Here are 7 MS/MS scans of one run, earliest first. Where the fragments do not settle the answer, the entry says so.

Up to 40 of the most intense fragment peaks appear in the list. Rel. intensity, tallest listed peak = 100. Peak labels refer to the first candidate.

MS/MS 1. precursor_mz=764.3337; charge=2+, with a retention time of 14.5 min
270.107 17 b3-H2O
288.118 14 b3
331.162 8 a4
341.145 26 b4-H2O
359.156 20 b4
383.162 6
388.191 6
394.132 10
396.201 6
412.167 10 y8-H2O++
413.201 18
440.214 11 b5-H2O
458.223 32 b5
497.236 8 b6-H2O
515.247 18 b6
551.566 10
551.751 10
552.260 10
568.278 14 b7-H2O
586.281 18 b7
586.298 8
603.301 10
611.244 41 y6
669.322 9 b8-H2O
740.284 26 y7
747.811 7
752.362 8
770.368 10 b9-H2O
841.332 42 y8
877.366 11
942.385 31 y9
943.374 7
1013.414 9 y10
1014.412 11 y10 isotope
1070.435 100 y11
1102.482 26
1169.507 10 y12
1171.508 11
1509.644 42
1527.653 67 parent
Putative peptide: ADTAVGATTEPEHGGD (prob. 99%)

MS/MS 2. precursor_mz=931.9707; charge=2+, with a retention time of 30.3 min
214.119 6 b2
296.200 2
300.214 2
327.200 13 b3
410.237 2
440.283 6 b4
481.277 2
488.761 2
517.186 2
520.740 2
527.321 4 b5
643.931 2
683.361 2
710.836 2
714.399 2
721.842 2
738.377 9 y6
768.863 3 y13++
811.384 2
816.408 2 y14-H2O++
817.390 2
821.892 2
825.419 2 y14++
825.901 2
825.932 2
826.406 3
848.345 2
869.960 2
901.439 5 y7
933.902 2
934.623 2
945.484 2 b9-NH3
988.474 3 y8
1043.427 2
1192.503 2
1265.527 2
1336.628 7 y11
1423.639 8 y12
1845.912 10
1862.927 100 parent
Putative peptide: NVLLSANYSYGK(+57.02)DAYK (prob. 35%)

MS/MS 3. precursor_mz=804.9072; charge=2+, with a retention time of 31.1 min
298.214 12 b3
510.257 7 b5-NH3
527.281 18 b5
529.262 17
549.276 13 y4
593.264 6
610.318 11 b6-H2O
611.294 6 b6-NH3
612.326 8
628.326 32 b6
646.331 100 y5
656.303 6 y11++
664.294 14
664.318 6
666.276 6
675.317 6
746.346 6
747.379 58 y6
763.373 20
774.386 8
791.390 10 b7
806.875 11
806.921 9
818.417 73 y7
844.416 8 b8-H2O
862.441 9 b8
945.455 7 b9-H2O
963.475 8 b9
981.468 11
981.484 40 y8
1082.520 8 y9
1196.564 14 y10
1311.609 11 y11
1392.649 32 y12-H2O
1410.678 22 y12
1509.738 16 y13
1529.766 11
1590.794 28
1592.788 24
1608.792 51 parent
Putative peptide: VVVDNTYATPC(+57.02)LTR (prob. 99%)

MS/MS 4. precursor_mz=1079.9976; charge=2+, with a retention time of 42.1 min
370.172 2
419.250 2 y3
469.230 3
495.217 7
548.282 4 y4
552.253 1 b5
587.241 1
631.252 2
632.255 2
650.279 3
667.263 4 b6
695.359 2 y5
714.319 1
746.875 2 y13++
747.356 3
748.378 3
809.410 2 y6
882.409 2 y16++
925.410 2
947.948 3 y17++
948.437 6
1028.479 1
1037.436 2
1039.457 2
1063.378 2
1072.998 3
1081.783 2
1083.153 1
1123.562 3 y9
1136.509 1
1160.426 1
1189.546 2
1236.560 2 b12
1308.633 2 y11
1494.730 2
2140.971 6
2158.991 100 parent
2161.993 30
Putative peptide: YTMVGDPSGQVTNNFEIMR (prob. 90%)

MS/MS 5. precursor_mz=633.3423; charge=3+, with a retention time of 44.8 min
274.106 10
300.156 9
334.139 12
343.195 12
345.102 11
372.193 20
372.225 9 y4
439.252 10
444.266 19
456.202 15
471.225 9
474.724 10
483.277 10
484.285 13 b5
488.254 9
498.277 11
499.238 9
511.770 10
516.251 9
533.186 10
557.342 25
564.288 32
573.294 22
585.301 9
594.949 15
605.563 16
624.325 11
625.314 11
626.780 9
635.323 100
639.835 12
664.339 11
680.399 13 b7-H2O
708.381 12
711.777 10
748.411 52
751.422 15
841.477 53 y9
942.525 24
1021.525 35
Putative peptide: AGEIITIDGSVGDILAGAPK isolated at M+1 (prob. 60%)

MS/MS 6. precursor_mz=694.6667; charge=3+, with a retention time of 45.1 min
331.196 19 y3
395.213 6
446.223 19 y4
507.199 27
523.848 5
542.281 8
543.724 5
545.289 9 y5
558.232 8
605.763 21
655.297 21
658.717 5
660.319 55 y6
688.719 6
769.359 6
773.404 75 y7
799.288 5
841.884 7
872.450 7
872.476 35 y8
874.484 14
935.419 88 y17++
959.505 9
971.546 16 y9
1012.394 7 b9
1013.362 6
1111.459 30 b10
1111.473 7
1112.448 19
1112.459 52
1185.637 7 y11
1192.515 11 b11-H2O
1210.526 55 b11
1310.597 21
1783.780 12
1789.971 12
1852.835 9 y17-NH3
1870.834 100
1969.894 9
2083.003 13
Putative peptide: IVSTSQEVDVVVLDVDPSK plus an iron(III) ion in place of three protons (+52.911 Da), site not determined (prob. 90%)

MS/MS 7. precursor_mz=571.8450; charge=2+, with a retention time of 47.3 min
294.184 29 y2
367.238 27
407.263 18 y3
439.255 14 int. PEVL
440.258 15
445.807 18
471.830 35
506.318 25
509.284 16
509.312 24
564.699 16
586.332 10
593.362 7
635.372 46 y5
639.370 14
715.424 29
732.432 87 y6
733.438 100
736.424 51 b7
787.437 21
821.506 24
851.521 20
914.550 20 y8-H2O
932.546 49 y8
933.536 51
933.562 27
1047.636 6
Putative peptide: PITVPEVLFK (prob. 99%)

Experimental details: Sample species: Caulobacter vibrioides NA1000. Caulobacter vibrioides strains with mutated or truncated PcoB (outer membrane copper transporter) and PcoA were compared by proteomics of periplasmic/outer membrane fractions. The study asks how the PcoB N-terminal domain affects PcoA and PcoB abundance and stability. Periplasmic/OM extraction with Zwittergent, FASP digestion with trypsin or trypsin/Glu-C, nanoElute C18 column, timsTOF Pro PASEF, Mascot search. Conditions of this sample: strain: NA1000; medium: PYE. Proteolysis was carried out with trypsin. MS/MS acquired on timsTOF Pro.